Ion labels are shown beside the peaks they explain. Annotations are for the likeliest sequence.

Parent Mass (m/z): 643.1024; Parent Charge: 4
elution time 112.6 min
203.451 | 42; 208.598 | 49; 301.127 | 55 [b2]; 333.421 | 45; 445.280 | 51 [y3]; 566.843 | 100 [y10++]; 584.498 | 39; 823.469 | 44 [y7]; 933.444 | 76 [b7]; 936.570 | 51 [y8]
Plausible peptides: {"YHYELLNYIDLPVLAIHGK(ac)QK": "75%", "YHYELLNYIDLPVLAIHGKQK(ac)": "10%"}
Protein match: ATP-dependent RNA helicase DDX18 (DDX18, Q9NVP1)
Protein's organism: Homo sapiens
Observed mass: 2568.380 Da

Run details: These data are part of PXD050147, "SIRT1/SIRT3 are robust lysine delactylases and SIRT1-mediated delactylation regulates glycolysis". Biological source: Homo sapiens. Experimental condition: strain: HepG2; material: cells; health: hepatoblastoma; genotype: wild type; extract: lysine acetylation peptide enrichment (pan anti-Kac). Proteolytic enzyme: trypsin. The measurements used Q Exactive HF as the mass spectrometer and HCD for fragmentation.